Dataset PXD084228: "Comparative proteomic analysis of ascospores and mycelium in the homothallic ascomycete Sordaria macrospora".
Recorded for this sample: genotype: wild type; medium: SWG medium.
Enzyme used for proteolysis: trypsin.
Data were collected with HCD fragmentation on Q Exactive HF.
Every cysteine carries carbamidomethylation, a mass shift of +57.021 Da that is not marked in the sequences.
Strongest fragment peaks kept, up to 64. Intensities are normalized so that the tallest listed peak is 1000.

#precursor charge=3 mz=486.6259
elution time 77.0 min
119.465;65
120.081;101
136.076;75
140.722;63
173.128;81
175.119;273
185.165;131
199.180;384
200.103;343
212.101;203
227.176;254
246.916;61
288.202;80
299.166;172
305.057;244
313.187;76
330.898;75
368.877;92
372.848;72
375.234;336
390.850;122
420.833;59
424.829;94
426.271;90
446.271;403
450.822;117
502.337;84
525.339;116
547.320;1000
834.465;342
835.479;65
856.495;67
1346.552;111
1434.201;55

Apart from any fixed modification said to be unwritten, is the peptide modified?
No, there is none to report.

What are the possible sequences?
LIAQVVSSITASLR [almost certain, 99%]

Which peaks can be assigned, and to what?
- 175.12: y1
- 199.18: a2
- 200.10: int AQ
- 227.18: b2
- 288.20: y2
- 313.19: int IAQ
- 375.23: y3
- 426.27: b4
- 446.27: y4
- 525.34: b5
- 547.32: y5
- 834.47: y8

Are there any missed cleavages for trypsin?
Zero.

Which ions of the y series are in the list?
y1, y2, y3, y4, y5 and y8.